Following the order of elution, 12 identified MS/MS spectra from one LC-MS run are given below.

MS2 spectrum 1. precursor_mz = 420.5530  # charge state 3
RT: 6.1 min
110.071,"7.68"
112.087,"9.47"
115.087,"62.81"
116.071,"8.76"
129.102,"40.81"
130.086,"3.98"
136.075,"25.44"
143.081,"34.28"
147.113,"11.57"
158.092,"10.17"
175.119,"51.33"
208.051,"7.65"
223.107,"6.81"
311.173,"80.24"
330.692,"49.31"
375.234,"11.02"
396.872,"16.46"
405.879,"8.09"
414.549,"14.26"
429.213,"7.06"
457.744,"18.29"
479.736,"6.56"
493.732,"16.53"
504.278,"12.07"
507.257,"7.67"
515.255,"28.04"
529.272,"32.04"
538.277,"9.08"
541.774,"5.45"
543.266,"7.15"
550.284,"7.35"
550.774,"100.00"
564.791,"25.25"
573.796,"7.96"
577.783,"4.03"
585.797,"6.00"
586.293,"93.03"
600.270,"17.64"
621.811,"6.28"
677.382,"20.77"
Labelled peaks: 175.119 [y1] | 375.234 [y3] | 504.278 [y4] | 330.692 [y5^2+] | 396.872 [y10^3+] | 143.081 [b2] | 600.270 [b6] | 493.732 [b9^2+] | 543.266 [b10^2+] | 158.092 [y1-NH3] | 457.744 [y7-NH3^2+] | 515.255 [y8-NH3^2+] | 550.284 [y9-H2O^2+] | 550.774 [y9-NH3^2+] | 585.797 [y10-H2O^2+] | 586.293 [y10-NH3^2+] | 115.087 [a2] | 414.549 [parent-H2O^3+] | 112.087 [immonium R-NH3]
Rank 1: AAADRDRETVR (confidence 0.99)
Monoisotopic mass: 1258.6378 Da
Error: -0.5 ppm
Share of listed intensity explained: 63%
Protein match: Atypical kinase COQ8A, mitochondrial (COQ8A, Q8NI60)
Residues: 528-538

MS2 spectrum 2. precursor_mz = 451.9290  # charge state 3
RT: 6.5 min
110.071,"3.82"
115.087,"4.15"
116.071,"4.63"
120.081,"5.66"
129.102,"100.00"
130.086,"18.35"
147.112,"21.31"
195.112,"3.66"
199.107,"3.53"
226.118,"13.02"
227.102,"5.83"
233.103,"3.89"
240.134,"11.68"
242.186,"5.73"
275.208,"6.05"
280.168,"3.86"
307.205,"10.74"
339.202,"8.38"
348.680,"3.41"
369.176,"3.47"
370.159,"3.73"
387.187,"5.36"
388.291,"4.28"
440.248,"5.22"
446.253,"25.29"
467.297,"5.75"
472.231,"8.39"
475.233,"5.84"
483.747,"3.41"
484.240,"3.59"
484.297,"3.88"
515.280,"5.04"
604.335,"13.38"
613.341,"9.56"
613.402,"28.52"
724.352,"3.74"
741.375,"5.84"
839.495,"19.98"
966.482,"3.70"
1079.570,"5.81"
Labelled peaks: 147.112 [y1] | 275.208 [y2] | 388.291 [y3] | 613.402 [y5] | 307.205 [y5^2+] | 839.495 [y7] | 484.297 [y8^2+] | 613.341 [y10^2+] | 387.187 [b3] | 515.280 [b4] | 741.375 [b6] | 966.482 [b8] | 483.747 [b8^2+] | 1079.570 [b9] | 604.335 [b10^2+] | 129.102 [y1-H2O] | 130.086 [y1-NH3] | 240.134 [b2-H2O] | 369.176 [b3-H2O] | 370.159 [b3-NH3] | 724.352 [b6-NH3] | 475.233 [b8-NH3^2+] | 446.253 [parent-NH3^3+] | 199.107 [internal PE-CO] | 226.118 [internal PQ] | 227.102 [internal PE] | 242.186 [internal IK] | 339.202 [internal PQI] | 467.297 [internal PQIK] | 484.240 [internal EEKP]
Rank 1: KEEKPEPQIKK (confidence 0.99)
Monoisotopic mass: 1352.7664 Da
Error: -0.9 ppm
Share of listed intensity explained: 89%
Protein match: Triadin (TRDN, Q13061)
Residues: 518-528

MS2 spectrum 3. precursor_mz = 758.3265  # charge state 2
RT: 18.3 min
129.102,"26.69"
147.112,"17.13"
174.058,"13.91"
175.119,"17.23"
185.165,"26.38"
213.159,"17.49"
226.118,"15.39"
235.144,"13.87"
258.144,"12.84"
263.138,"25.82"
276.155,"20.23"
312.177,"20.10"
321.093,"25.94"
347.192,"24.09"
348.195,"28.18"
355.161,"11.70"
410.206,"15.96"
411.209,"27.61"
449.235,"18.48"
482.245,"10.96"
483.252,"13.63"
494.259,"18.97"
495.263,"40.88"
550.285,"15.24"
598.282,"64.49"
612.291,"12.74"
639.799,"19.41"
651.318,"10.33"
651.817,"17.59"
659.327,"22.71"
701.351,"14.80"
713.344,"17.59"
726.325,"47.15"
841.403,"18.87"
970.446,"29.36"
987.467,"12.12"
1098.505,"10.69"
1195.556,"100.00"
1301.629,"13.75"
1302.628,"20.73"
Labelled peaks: 175.119 [y1] | 312.177 [y2] | 449.235 [y3] | 550.285 [y4] | 713.344 [y5] | 841.403 [y6] | 970.446 [y7] | 1098.505 [y8] | 1195.556 [y9] | 598.282 [y9^2+] | 174.058 [b1] | 321.093 [b2] | 726.325 [parent-CH4SO^2+] | 355.161 [internal PQE]
Rank 1: (ac)-MM(ox)PQEQYTHHR (confidence 0.85) / (ac)-M(ox)MPQEQYTHHR (confidence 0.15)
Monoisotopic mass: 1514.6395 Da
Error: -0.7 ppm
Share of listed intensity explained: 45%

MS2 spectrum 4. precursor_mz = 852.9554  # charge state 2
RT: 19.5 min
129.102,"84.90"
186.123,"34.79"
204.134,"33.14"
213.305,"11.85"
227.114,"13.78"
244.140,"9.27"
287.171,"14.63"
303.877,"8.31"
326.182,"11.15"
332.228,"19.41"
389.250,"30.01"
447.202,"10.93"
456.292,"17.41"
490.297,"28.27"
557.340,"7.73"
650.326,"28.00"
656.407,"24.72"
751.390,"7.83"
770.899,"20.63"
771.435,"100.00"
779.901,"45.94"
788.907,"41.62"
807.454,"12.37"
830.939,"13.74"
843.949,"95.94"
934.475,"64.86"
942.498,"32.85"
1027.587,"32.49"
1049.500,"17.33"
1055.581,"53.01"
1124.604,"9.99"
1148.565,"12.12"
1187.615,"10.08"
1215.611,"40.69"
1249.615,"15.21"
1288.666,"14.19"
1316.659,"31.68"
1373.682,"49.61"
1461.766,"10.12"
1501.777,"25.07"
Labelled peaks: 204.134 [y2] | 332.228 [y3] | 389.250 [y4] | 490.297 [y5] | 650.326 [y6] | 934.475 [y9] | 1049.500 [y10] | 1148.565 [y11] | 1249.615 [y12] | 1461.766 [y14] | 244.140 [b2] | 456.292 [b4] | 557.340 [b5] | 656.407 [b6] | 771.435 [b7] | 942.498 [b9] | 1055.581 [b10] | 1215.611 [b11] | 1316.659 [b12] | 1373.682 [b13] | 1501.777 [b14] | 751.390 [b14^2+] | 779.901 [b15^2+] | 129.102 [y1-H2O] | 186.123 [y2-H2O] | 227.114 [b2-NH3] | 326.182 [b3-NH3] | 770.899 [b15-H2O^2+] | 1027.587 [a10] | 1187.615 [a11] | 1288.666 [a12] | 843.949 [parent-H2O^2+] | 287.171 [internal TGK] | 447.202 [internal C(cam)TGK]
Rank 1: SRVITVDGNIC(cam)TGKGK (confidence 0.99)
Monoisotopic mass: 1703.8989 Da
Error: -1.5 ppm
Share of listed intensity explained: 91%
Protein match: NADH dehydrogenase [ubiquinone] 1 alpha subcomplex subunit 10, mitochondrial (NDUFA10, O95299)
Residues: 57-72

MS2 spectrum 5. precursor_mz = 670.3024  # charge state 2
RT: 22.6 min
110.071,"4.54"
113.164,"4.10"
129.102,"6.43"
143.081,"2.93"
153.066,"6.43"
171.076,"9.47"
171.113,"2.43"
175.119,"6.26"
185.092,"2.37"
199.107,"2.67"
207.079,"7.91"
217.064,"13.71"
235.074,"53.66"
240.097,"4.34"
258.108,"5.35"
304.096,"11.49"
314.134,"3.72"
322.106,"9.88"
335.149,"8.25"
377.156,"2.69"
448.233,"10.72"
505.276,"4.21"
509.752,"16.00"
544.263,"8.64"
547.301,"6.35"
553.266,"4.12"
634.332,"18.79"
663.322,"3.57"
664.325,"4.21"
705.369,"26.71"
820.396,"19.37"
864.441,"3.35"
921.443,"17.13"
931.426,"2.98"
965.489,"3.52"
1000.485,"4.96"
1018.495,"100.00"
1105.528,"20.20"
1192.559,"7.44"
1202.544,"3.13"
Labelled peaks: 175.119 [y1] | 335.149 [y2] | 448.233 [y3] | 547.301 [y4] | 634.332 [y5] | 705.369 [y6] | 820.396 [y7] | 921.443 [y8] | 1018.495 [y9] | 509.752 [y9^2+] | 1105.528 [y10] | 553.266 [y10^2+] | 1192.559 [y11] | 235.074 [b2] | 322.106 [b3] | 1000.485 [y9-H2O] | 544.263 [y10-H2O^2+] | 171.076 [b2-CH4SO] | 217.064 [b2-H2O] | 258.108 [b3-CH4SO] | 304.096 [b3-H2O] | 207.079 [a2] | 171.113 [internal PT-CO] | 185.092 [internal SP] | 199.107 [internal PT] | 314.134 [internal PTD]
Rank 1: M(ox)SSPTDASVIC(cam)R (confidence 0.99)
Monoisotopic mass: 1338.5908 Da
Error: -0.4 ppm
Share of listed intensity explained: 88%
Protein match: Sushi domain-containing protein 2 (SUSD2, Q9UGT4)
Residues: 85-96

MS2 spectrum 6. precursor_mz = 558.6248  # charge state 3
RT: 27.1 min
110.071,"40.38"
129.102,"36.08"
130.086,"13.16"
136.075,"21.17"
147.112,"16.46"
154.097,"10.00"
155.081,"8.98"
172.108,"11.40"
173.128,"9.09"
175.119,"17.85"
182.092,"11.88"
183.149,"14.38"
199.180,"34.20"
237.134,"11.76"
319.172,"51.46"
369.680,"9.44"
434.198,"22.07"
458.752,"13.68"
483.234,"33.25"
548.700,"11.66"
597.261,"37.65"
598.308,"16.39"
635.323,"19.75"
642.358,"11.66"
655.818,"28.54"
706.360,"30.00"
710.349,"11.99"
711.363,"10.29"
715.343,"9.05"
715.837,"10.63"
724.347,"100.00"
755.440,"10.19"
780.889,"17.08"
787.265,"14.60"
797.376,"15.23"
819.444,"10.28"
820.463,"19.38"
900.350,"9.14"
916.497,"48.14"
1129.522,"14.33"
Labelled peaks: 175.119 [y1] | 319.172 [y3] | 434.198 [y4] | 597.261 [y5] | 710.349 [y6] | 797.376 [y7] | 598.308 [y10^2+] | 655.818 [y11^2+] | 724.347 [y12^2+] | 483.234 [y12^3+] | 780.889 [y13^2+] | 715.343 [y12-H2O^2+] | 715.837 [y12-NH3^2+] | 199.180 [a2] | 110.071 [immonium H] | 136.075 [immonium Y]
Rank 1: LIHDRELSLYDGSR (confidence 0.99)
Monoisotopic mass: 1672.8533 Da
Error: -0.4 ppm
Share of listed intensity explained: 55%
Protein match: von Willebrand factor A domain-containing protein 8 (VWA8, A3KMH1)
Residues: 530-543

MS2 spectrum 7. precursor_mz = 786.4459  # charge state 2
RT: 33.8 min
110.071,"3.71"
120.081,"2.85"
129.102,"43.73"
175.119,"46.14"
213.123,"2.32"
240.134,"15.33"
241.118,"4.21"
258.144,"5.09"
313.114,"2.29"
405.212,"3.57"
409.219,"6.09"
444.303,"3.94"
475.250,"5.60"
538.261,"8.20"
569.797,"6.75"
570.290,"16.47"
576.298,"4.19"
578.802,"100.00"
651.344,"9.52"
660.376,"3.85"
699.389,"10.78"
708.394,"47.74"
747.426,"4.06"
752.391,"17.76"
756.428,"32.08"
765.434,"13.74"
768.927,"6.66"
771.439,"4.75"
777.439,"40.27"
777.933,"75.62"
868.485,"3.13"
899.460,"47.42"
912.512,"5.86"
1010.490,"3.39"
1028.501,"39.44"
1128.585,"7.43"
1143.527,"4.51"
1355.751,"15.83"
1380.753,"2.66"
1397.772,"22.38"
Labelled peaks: 175.119 [y1] | 444.303 [y3] | 660.376 [y5] | 912.512 [b8] | 1128.585 [b10] | 1397.772 [b12] | 699.389 [b12^2+] | 1380.753 [b12-NH3] | 777.439 [parent-H2O^2+] | 777.933 [parent-NH3^2+]
Rank 1: LAIRESIESEIRR (confidence 0.90)
Monoisotopic mass: 1570.8791 Da
Error: -1.2 ppm
Share of listed intensity explained: 31%
Protein match: Transitional endoplasmic reticulum ATPase (VCP, P55072)
Residues: 697-709

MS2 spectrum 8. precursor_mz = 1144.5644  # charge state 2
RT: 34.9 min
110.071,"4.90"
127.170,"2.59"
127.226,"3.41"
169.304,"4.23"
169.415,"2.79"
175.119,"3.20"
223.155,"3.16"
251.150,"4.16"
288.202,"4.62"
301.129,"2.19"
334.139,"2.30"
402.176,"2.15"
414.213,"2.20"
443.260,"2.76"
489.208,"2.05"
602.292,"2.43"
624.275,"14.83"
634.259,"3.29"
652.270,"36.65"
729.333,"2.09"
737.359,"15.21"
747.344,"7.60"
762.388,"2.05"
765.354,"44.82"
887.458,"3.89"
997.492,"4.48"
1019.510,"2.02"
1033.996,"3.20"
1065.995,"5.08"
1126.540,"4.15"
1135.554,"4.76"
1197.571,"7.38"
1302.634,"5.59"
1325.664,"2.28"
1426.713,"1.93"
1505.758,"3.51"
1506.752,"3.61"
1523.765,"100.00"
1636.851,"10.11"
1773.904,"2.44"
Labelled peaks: 175.119 [y1] | 288.202 [y2] | 997.492 [y9] | 1126.540 [y10] | 1197.571 [y11] | 1325.664 [y12] | 1426.713 [y13] | 1523.765 [y14] | 762.388 [y14^2+] | 1636.851 [y15] | 1773.904 [y16] | 887.458 [y16^2+] | 1019.510 [y18^2+] | 652.270 [b5] | 765.354 [b6] | 1505.758 [y14-H2O] | 334.139 [b3-H2O] | 634.259 [b5-H2O] | 747.344 [b6-H2O] | 624.275 [a5] | 737.359 [a6] | 1135.554 [parent-H2O^2+] | 223.155 [internal HI-CO] | 251.150 [internal HI] | 301.129 [internal YH] | 402.176 [internal TYH] | 414.213 [internal YHI] | 489.208 [internal STYH] | 110.071 [immonium H] | 1506.752 [y14-H2O isotope]
Rank 1: YSTYHIPTKAEASTSYAELR (confidence 0.99)
Monoisotopic mass: 2287.1121 Da
Error: +0.9 ppm
Share of listed intensity explained: 90%
Protein match: Titin (TTN, Q8WZ42)
Residues: 33087-33106

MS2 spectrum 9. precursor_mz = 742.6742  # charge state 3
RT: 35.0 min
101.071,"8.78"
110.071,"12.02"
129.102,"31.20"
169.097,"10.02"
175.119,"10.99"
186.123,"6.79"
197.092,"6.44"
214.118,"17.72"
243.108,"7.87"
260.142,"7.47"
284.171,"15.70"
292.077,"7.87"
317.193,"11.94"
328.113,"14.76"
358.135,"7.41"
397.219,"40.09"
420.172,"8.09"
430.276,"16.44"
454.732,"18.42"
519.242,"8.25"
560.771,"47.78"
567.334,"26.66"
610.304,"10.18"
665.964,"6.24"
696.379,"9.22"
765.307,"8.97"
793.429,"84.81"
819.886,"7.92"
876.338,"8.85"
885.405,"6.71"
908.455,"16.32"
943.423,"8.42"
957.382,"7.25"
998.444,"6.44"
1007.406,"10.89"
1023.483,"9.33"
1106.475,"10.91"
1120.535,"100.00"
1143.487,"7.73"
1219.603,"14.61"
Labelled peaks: 175.119 [y1] | 317.193 [y3] | 430.276 [y4] | 567.334 [y5] | 284.171 [y5^2+] | 696.379 [y6] | 793.429 [y7] | 397.219 [y7^2+] | 908.455 [y8] | 454.732 [y8^2+] | 1023.483 [y9] | 1120.535 [y10] | 560.771 [y10^2+] | 1219.603 [y11] | 610.304 [y11^2+] | 819.886 [y14^2+] | 885.405 [y15^2+] | 214.118 [b2] | 1007.406 [b8] | 1106.475 [b9] | 998.444 [y17-NH3^2+] | 197.092 [b2-NH3] | 186.123 [a2] | 243.108 [internal NQ] | 260.142 [internal MK] | 292.077 [internal MC(cam)] | 328.113 [internal PDD] | 358.135 [internal NQD] | 420.172 [internal C(cam)MK] | 519.242 [internal C(cam)MKV] | 101.071 [immonium Q] | 110.071 [immonium H]
Rank 1: VNQDMC(cam)MKVPDDPEHLAAR (confidence 0.99)
Monoisotopic mass: 2225.0027 Da
Error: -0.9 ppm
Share of listed intensity explained: 87%
Protein match: Lambda-crystallin homolog (CRYL1, Q9Y2S2)
Residues: 280-298

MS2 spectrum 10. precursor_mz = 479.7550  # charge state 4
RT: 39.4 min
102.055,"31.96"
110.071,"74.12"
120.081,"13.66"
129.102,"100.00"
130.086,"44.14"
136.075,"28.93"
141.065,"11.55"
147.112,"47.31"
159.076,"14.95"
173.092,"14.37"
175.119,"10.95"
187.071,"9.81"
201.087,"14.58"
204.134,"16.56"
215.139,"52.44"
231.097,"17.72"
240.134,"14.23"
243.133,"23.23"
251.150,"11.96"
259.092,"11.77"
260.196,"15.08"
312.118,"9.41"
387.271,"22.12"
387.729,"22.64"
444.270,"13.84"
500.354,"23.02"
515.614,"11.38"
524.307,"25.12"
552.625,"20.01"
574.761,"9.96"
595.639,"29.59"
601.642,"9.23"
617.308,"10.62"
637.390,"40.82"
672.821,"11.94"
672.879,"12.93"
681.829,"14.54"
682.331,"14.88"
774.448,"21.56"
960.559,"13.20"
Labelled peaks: 147.112 [y1] | 260.196 [y2] | 524.307 [y4] | 637.390 [y5] | 774.448 [y6] | 387.729 [y6^2+] | 444.270 [y7^2+] | 672.879 [y11^2+] | 515.614 [y13^3+] | 601.642 [y15^3+] | 243.133 [b2] | 129.102 [y1-H2O] | 130.086 [y1-NH3] | 215.139 [a2] | 173.092 [internal EA-CO] | 201.087 [internal EA] | 231.097 [internal EE-CO] | 251.150 [internal LH] | 259.092 [internal EE] | 102.055 [immonium E] | 110.071 [immonium H] | 136.075 [immonium Y]
Rank 1: LEEAEKEAELHLTYLK (confidence 0.99)
Monoisotopic mass: 1914.9939 Da
Error: -1.5 ppm
Share of listed intensity explained: 70%
Protein match: RING finger protein 214 (RNF214, Q8ND24)
Residues: 367-382

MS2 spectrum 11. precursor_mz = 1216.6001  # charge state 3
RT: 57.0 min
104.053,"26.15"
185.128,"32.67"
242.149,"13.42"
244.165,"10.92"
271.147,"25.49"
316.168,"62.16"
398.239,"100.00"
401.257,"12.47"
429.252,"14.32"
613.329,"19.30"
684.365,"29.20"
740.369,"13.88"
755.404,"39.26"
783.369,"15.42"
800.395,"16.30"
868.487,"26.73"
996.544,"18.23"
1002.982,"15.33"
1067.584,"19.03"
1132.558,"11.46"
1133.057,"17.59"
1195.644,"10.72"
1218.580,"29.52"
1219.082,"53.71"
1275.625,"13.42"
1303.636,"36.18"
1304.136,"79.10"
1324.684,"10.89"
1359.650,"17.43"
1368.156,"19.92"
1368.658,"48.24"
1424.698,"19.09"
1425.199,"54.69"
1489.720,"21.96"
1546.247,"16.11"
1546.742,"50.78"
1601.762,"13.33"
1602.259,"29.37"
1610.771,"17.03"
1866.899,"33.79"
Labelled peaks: 244.165 [y2] | 398.239 [y4] | 613.329 [y6] | 684.365 [y7] | 755.404 [y8] | 868.487 [y9] | 996.544 [y10] | 1067.584 [y11] | 1195.644 [y12] | 1324.684 [y13] | 1866.899 [y18] | 1132.558 [y21^2+] | 1218.580 [y23^2+] | 1303.636 [y25^2+] | 1368.156 [y26^2+] | 1424.698 [y27^2+] | 1546.247 [y29^2+] | 185.128 [b2] | 316.168 [b3] | 429.252 [b4] | 800.395 [b7] | 1359.650 [y26-NH3^2+] | 1601.762 [y30-NH3^2+] | 783.369 [b7-NH3] | 401.257 [a4] | 242.149 [internal LQ] | 104.053 [immonium M] | 1133.057 [y21^2+ isotope] | 1219.082 [y23^2+ isotope] | 1304.136 [y25^2+ isotope] | 1368.658 [y26^2+ isotope] | 1425.199 [y27^2+ isotope] | 1546.742 [y29^2+ isotope] | 1602.259 [y30-NH3^2+ isotope]
Rank 1: LAMLQNELEGLGDIFHPMNAEEQAQLAASQPGPK (confidence 0.99)
Monoisotopic mass: 3646.7760 Da
Error: +0.7 ppm
Share of listed intensity explained: 90%
Protein match: Perilipin-4 (PLIN4, Q96Q06)
Residues: 1149-1182

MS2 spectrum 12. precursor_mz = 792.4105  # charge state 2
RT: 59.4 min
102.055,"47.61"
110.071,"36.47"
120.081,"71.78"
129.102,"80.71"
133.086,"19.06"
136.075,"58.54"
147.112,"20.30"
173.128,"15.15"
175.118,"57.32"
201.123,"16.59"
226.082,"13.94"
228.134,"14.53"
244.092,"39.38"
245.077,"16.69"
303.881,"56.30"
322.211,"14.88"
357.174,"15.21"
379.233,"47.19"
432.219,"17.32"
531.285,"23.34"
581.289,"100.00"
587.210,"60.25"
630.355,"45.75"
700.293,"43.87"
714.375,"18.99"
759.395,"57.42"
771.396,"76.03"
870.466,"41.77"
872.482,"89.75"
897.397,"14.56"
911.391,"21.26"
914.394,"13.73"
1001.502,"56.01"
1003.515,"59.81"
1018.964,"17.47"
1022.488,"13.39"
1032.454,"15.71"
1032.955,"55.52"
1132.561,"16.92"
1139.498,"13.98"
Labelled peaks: 175.118 [y1] | 432.219 [y3] | 531.285 [y4] | 630.355 [y5] | 759.395 [y6] | 872.482 [y7] | 1003.515 [y8] | 1132.561 [y9] | 581.289 [b5] | 357.174 [internal LNE] | 102.055 [immonium E]
Rank 1: (pyro)-QILNEMLEVVEQR (confidence 0.99)
Monoisotopic mass: 1582.8025 Da
Error: +2.5 ppm
Share of listed intensity explained: 35%
Protein match: [F-actin]-monooxygenase MICAL3 (MICAL3, Q7RTP6)
Residues: 1955-1967

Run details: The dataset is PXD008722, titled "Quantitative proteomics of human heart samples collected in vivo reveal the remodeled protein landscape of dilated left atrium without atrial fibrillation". Sampled organism(s): Homo sapiens. Cleavage enzyme: trypsin. The instrument was Q Exactive, and the fragmentation method was HCD.